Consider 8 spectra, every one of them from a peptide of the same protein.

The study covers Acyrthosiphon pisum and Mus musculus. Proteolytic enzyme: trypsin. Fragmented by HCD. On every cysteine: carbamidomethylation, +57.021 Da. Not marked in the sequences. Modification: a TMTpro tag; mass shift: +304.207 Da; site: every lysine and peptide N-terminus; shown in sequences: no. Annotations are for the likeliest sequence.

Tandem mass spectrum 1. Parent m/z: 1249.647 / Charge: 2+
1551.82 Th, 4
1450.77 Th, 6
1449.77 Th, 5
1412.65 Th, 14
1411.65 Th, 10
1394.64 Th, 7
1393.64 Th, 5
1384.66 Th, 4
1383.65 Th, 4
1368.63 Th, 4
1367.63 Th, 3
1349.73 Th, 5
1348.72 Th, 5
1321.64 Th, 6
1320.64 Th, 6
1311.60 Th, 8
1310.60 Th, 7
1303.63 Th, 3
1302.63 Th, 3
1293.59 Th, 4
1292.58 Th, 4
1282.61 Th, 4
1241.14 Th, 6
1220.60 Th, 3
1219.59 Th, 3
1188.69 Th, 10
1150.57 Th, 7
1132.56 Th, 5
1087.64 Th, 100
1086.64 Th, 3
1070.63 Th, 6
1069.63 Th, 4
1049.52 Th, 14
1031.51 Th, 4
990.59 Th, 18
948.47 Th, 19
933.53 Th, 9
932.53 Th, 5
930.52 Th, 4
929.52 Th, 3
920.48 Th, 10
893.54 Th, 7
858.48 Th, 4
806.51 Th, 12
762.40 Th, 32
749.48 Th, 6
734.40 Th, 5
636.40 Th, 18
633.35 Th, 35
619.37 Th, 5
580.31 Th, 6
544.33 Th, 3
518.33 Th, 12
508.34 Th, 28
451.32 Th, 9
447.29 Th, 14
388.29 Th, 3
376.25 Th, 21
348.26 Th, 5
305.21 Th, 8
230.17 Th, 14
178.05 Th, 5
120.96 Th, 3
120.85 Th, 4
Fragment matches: 451.32 y1 +K, 508.34 y2 +G, 636.40 y3 +Q, 749.48 y4 +L, 806.51 y5 +G, 893.54 y6 +S, 990.59 y7 +P, 1087.64 y8 +P, 1188.69 y9 +T, 1348.72 y10 +C, 1449.77 y11 +T, 376.25 b1 +A, 447.29 b2 +A, 518.33 b3 +A, 633.35 b4 +D, 762.40 b5 +E, 948.47 b6 +W, 1049.52 b7 +T, 1150.57 b8 +T, 1310.60 b9 +C, 1411.65 b10 +T, 619.37 y3-NH3, 1069.63 y8-H2O, 1070.63 y8-NH3, 1031.51 b7-H2O, 1132.56 b8-H2O, 1292.58 b9-H2O, 1393.64 b10-H2O, 348.26 a1, 734.40 a5, 920.48 a6, 1282.61 a9, 1383.65 a10, 1241.14 parent-NH3++, 580.31 int. PPSGLQ, 305.21 cleaved tag, 1293.59 b9-H2O iso1, 1311.60 b9 iso1, 1349.73 y10 iso1, 1384.66 a10 iso1, 1394.64 b10-H2O iso1, 1412.65 b10 iso1, 1450.77 y11 iso1
Assignment: AAADEWTTCTPPSGLQGK
Match confidence: 0.99

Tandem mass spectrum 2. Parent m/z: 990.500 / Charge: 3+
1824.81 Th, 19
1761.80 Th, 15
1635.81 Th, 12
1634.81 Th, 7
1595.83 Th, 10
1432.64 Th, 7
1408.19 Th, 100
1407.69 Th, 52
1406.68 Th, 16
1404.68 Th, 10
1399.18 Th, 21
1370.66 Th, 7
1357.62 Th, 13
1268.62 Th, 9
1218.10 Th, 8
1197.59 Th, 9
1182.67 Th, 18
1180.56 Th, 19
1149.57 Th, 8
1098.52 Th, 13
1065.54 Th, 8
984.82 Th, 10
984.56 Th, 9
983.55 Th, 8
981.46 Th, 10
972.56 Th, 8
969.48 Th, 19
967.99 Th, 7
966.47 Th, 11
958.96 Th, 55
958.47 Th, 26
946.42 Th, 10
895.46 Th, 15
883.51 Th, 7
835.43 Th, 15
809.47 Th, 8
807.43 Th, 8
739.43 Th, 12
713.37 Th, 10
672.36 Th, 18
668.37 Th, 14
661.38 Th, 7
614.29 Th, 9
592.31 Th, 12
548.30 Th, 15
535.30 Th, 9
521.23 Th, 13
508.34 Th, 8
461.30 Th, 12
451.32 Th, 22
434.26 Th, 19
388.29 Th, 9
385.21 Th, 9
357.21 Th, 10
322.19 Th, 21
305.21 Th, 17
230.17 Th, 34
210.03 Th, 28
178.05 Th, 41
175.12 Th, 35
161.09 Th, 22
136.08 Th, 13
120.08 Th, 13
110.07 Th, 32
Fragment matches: 175.12 y1 +R, 322.19 y2 +F, 614.29 y4 +YE, 969.48 y7 +NQI, 1098.52 y8 +E, 1197.59 y9 +V, 1357.62 y10 +C, 895.46 y11++ +K, 1149.57 y15++, 1218.10 y16++ +H, 1268.62 y17++ +T, 434.26 b1 +E, 535.30 b2 +T, 672.36 b3 +H, 835.43 b4 +Y, 966.47 b5 +M, 1065.54 b6 +V, 1180.56 b7 +D, 1595.83 b8-NH3, 807.43 a4, 984.82 parent-NH3+++, 110.07 immonium H, 120.08 immonium F, 136.08 immonium Y, 305.21 cleaved tag
Assignment: ETHYMVDKCVENQIYEFR
Match confidence: 0.99

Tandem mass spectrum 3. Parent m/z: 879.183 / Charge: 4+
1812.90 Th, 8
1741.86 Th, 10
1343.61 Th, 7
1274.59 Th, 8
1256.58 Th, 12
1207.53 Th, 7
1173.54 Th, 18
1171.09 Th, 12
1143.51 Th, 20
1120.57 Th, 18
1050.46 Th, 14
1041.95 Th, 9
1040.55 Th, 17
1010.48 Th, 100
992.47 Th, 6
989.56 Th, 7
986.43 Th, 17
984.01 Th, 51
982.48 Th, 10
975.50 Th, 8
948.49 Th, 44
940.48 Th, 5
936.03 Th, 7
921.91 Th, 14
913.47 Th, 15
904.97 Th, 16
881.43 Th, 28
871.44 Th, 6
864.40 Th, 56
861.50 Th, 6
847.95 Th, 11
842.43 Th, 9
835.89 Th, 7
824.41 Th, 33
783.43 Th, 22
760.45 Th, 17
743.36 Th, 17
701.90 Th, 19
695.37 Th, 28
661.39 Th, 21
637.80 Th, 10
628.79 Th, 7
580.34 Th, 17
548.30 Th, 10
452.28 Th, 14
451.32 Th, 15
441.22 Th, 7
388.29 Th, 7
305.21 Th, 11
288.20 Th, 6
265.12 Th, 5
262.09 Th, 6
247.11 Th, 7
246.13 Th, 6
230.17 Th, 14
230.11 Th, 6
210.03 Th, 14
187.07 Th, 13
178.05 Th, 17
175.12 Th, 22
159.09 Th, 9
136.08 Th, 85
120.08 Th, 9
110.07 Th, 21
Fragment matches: 175.12 y1 +R, 288.20 y2 +L, 743.36 y6, 842.43 y7 +V, 913.47 y8 +A, 701.90 y10++ +GK, 783.43 y11++ +Y, 847.95 y12++ +E, 904.97 y13++ +N, 948.49 y14++ +S, 984.01 y15++ +A, 1040.55 y16++ +L, 1120.57 y17++ +C, 1171.09 y18++ +T, 452.28 b1 +F, 580.34 b2 +Q, 695.37 b3 +D, 824.41 b4 +E, 881.43 b5 +G, 1010.48 b6 +E, 1173.54 b7 +Y, 1274.59 b8 +T, 975.50 y15-NH3++, 864.40 b5-NH3, 992.47 b6-H2O, 1256.58 b8-H2O, 982.48 a6, 187.07 int. EG, 247.11 int. YT-H2O, 262.09 int. TC, 265.12 int. YT, 110.07 immonium H, 120.08 immonium F, 136.08 immonium Y, 305.21 cleaved tag
Assignment: FQDEGEYTCLASNEYGKAVCSAHLR
Match confidence: 0.99

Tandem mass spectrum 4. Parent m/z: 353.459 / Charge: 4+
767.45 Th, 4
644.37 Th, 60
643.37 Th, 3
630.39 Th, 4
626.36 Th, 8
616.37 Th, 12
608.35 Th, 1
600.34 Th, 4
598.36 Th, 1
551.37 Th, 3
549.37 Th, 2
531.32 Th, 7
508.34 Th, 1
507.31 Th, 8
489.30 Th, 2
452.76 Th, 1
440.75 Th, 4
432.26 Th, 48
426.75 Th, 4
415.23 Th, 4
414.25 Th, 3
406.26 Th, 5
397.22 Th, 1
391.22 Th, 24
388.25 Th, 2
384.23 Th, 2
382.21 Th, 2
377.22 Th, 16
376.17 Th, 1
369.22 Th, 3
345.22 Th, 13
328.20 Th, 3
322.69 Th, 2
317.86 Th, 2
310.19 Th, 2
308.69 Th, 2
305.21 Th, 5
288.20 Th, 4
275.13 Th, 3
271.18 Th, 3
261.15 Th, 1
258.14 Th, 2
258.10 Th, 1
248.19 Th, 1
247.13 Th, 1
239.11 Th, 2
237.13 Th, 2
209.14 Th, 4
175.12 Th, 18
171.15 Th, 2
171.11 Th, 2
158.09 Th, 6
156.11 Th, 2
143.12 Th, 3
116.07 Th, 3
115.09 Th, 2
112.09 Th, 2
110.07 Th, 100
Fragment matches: 175.12 y1 +R, 288.20 y2 +L, 345.22 y3 +G, 432.26 y4 +S, 531.32 y5 +V, 630.39 y6 +V, 767.45 y7 +H, 384.23 y7++, 452.76 y8++ +H, 406.26 b1 +T, 507.31 b2 +T, 644.37 b3 +H, 322.69 b3++, 391.22 b4++ +H, 261.15 b4+++, 440.75 b5++ +V, 158.09 y1-NH3, 271.18 y2-NH3, 328.20 y3-NH3, 414.25 y4-H2O, 415.23 y4-NH3, 489.30 b2-H2O, 626.36 b3-H2O, 382.21 b4-H2O++, 616.37 a3, 143.12 int. GL-CO, 171.11 int. GL, 209.14 int. HV-CO, 237.13 int. HV, 239.11 int. TH, 247.13 int. HH-CO, 258.14 int. SGL, 275.13 int. HH, 376.17 int. THH, 110.07 immonium H, 112.09 immonium R-NH3, 305.21 cleaved tag
Assignment: TTHHVVSGLR
Match confidence: 0.99

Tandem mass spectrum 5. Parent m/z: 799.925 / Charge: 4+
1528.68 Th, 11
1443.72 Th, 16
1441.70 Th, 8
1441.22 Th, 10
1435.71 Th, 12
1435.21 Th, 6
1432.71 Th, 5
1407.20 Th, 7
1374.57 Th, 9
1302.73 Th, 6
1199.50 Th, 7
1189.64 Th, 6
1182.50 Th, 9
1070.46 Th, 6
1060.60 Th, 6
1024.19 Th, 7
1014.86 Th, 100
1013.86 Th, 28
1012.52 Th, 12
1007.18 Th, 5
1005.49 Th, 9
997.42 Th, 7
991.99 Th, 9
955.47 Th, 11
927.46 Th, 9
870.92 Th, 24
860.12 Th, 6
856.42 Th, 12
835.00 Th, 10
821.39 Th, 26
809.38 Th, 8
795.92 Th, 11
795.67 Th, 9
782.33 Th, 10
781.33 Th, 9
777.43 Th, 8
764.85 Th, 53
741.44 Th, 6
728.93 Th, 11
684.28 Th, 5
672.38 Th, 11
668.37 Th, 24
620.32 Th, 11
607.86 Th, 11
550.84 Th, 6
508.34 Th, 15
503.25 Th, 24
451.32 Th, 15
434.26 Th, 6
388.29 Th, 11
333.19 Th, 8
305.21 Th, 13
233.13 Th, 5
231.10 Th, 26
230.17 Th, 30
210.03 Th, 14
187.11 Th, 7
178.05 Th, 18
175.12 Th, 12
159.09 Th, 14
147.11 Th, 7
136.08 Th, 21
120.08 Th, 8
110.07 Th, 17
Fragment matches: 451.32 y1 +K, 508.34 y2 +G, 668.37 y3 +C, 550.84 y4++ +K, 607.86 y5++ +N, 672.38 y6++ +E, 728.93 y7++ +L, 835.00 y9++ +LV, 434.26 b1 +E, 620.32 b3 +AD, 1005.49 b6 +RND, 503.25 b6++, 1528.68 b11, 764.85 b11++, 821.39 b12++ +L, 870.92 b13++ +V, 927.46 b14++ +L, 991.99 b15++ +E, 795.67 parent-NH3++++, 136.08 immonium Y, 305.21 cleaved tag, 795.92 parent-NH3++++ iso1
Assignment: EADRNDSGTYDLVLENKCGK
Match confidence: 0.99

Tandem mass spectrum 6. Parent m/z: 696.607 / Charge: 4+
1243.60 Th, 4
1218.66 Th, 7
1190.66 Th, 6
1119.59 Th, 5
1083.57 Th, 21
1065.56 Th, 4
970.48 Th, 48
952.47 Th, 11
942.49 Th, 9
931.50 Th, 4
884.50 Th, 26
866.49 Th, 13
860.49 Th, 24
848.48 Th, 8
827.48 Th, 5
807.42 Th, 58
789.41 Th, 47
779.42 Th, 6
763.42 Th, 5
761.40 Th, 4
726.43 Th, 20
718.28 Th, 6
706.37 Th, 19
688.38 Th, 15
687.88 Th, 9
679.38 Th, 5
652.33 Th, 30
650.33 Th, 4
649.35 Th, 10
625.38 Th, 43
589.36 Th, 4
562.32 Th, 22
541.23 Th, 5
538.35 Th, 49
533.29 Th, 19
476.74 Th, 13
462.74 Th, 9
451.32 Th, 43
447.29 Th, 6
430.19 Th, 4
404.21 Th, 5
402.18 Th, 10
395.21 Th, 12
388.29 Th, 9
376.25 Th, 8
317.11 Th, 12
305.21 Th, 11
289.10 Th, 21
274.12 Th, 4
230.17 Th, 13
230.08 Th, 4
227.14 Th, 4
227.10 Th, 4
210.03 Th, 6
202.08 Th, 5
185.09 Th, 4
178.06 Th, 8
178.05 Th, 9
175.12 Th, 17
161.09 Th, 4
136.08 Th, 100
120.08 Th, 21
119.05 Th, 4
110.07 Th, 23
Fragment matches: 451.32 y1 +K, 538.35 y2 +S, 625.38 y3 +S, 726.43 y4 +T, 827.48 y5 +T, 884.50 y6 +G, 376.25 b1 +A, 447.29 b2 +A, 562.32 b3 +D, 649.35 b4 +S, 706.37 b5 +G, 807.42 b6 +T, 970.48 b7 +Y, 1083.57 b8 +I, 1243.60 b9 +C, 866.49 y6-H2O, 789.41 b6-H2O, 952.47 b7-H2O, 1065.56 b8-H2O, 779.42 a6, 942.49 a7, 202.08 int. SN, 230.08 int. ND, 274.12 int. IC, 289.10 int. CQ, 317.11 int. SND, 402.18 int. ICQ, 430.19 int. LSND, 136.08 immonium Y, 305.21 cleaved tag
Assignment: AADSGTYICQLSNDVGTTSSK
Match confidence: 0.99

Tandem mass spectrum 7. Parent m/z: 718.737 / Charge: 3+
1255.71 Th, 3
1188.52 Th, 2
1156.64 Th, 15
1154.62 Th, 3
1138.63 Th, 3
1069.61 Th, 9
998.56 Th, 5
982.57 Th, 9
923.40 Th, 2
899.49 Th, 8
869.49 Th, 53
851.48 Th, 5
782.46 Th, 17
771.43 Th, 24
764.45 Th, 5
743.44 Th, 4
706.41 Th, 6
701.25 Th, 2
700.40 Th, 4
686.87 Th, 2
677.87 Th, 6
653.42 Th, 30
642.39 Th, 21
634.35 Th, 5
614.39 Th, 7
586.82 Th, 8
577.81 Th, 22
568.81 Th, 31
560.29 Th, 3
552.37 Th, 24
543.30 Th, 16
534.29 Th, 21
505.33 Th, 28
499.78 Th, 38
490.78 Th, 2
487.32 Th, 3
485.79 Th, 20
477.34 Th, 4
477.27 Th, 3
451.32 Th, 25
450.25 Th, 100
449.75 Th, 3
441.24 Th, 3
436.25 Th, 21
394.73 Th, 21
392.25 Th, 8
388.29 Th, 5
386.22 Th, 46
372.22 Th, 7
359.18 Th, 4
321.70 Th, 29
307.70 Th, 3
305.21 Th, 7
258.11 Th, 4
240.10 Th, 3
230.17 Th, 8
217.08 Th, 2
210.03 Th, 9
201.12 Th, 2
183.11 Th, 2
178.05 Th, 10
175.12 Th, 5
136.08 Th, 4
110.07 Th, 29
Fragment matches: 451.32 y1 +K, 552.37 y2 +T, 653.42 y3 +T, 782.46 y4 +E, 869.49 y5 +S, 982.57 y6 +I, 1069.61 y7 +S, 1156.64 y8 +S, 1255.71 y9 +V, 392.25 b1 +S, 505.33 b2 +I, 642.39 b3 +H, 321.70 b3++, 771.43 b4 +E, 386.22 b4++, 899.49 b5 +Q, 450.25 b5++, 998.56 b6 +V, 499.78 b6++, 543.30 b7++ +S, 586.82 b8++ +S, 686.87 b10++ +IS, 764.45 y4-H2O, 851.48 y5-H2O, 1138.63 y8-H2O, 487.32 b2-H2O, 441.24 b5-H2O++, 490.78 b6-H2O++, 534.29 b7-H2O++, 1154.62 b8-H2O, 577.81 b8-H2O++, 634.35 b9-H2O++, 677.87 b10-H2O++, 477.34 a2, 614.39 a3, 743.44 a4, 183.11 int. SI-H2O, 201.12 int. SI, 217.08 int. SE, 240.10 int. EQ-H2O, 258.11 int. EQ, 110.07 immonium H, 305.21 cleaved tag
Assignment: SIHEQVSSISETTK
Match confidence: 0.99

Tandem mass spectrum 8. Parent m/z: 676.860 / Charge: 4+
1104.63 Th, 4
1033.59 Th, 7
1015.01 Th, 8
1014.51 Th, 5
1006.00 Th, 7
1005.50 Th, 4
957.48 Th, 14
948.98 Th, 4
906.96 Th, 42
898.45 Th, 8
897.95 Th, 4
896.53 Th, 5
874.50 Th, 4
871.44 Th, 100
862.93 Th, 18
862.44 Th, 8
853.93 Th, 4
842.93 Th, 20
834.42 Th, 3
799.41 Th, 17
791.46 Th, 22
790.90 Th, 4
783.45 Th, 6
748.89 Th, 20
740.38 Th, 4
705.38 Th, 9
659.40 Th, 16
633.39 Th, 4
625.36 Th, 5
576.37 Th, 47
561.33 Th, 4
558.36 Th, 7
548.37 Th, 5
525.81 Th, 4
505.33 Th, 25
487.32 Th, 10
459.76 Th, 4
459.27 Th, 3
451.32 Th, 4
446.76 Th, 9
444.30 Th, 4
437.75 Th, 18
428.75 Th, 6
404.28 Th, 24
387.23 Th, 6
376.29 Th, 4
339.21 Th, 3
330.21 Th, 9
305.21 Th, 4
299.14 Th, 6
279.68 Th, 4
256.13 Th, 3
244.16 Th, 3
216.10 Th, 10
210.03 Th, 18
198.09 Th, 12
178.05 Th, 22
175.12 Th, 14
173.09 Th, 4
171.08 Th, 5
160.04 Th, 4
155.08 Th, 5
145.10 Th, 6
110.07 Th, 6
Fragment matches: 175.12 y1 +R, 444.30 y3 +RL, 525.81 y8++, 561.33 y9++ +A, 625.36 y10++ +Q, 705.38 y11++ +C, 748.89 y12++ +S, 799.41 y13++ +T, 842.93 y14++ +S, 871.44 y15++ +G, 906.96 y16++ +A, 957.48 y17++ +T, 1014.51 y18++ +N, 404.28 b1 +V, 505.33 b2 +T, 576.37 b3 +A, 791.46 b5 +TN, 783.45 y6-NH3, 896.53 y7-NH3, 1033.59 y8-NH3, 1104.63 y9-NH3, 740.38 y12-NH3++, 790.90 y13-NH3++, 834.42 y14-NH3++, 862.44 y15-H2O++, 862.93 y15-NH3++, 897.95 y16-H2O++, 898.45 y16-NH3++, 948.98 y17-NH3++, 1005.50 y18-H2O++, 1006.00 y18-NH3++, 487.32 b2-H2O, 558.36 b3-H2O, 659.40 b4-H2O, 874.50 b6-H2O, 376.29 a1, 548.37 a3, 145.10 int. TA-CO, 155.08 int. TA-H2O, 173.09 int. TA, 198.09 int. TN-H2O, 216.10 int. TN, 110.07 immonium H, 305.21 cleaved tag, 1015.01 y18++ iso1
Assignment: VTATNTAGSTSCQAHLQVERLR
Match confidence: 0.99

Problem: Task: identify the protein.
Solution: Titin (Ttn, A2ASS6, Mus musculus).